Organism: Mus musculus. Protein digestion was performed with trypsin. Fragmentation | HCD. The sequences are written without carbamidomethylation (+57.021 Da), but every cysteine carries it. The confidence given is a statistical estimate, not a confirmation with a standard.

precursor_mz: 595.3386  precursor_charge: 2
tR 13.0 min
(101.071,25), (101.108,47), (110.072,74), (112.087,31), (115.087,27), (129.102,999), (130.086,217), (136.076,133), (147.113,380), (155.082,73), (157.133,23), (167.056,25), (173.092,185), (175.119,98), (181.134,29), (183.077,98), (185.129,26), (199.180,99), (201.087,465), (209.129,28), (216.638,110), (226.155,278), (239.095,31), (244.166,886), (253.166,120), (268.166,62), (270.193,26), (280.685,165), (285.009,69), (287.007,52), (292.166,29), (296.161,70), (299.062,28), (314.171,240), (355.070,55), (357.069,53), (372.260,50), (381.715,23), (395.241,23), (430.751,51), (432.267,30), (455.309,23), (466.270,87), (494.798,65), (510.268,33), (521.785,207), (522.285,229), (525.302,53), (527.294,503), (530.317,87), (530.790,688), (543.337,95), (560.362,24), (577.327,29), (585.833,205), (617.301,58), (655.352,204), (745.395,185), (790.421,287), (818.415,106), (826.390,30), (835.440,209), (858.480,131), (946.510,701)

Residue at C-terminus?
Lysine, written K.

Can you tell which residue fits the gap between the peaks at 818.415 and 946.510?
Taking the difference yields 128.095, in agreement with lysine (K), residue mass 128.095.

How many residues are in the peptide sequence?
Residues: 10.

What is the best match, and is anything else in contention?
LRAADQYKPK, 99%

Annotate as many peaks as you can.
y1 (147.113), y2 (244.166), y3 (372.260), b2 (270.193), b5 (527.294), b6 (655.352), b7 (818.415), b8 (946.510), b9²⁺ (522.285), y1-H2O (129.102), y1-NH3 (130.086), y2-H2O (226.155), b2-NH3 (253.166), b4-NH3 (395.241), b5-NH3 (510.268), a7 (790.421), imm Q (101.071), imm K (101.108), imm R-NH3 (112.087), imm Y (136.076)

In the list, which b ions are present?
b2, b5, b6, b7, b8 and b9.

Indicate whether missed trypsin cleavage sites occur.
Cleavage did not occur after R2; the total is 1.